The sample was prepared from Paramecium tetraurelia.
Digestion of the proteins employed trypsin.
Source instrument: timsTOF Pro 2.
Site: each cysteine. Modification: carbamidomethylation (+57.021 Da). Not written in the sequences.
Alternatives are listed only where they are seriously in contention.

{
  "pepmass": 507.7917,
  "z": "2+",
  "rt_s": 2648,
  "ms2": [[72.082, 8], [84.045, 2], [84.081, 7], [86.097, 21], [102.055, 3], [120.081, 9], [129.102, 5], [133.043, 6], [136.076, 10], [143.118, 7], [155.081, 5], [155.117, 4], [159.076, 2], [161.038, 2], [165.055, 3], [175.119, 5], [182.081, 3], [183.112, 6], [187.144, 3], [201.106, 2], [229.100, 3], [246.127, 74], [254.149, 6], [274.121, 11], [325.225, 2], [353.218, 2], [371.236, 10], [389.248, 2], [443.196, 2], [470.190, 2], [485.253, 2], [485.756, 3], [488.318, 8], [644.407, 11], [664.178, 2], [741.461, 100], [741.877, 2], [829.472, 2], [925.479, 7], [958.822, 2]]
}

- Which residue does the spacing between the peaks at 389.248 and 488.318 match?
  Gap 99.070: valine (V), residue mass 99.068.

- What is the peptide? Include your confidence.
  CLPGVVITR
Probability correct: 98%

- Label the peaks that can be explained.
  175.12 [y1]; 389.25 [y3]; 488.32 [y4]; 644.41 [y6]; 741.46 [y7]; 371.24 [y7^2]; 274.12 [b2]; 133.04 [a1]; 246.13 [a2]; 155.08 [internal PG]; 254.15 [internal PGV]; 353.22 [internal PGVV]; 72.08 [immonium V]; 86.10 [immonium L/I]

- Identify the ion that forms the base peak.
  The peak at m/z 741.461 is the ion y7, which here means the last 7 residues (PGVVITR), charge 1+.

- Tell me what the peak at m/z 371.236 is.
  The peak at m/z 371.236 comes from y7^2, that is, the last 7 residues (PGVVITR), charge 2+.

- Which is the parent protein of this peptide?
  Large ribosomal subunit protein uL6 alpha-beta domain-containing protein (GSPATT00027631001, A0BDI5), residues 125 to 133.

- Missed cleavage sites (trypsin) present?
  Zero missed sites.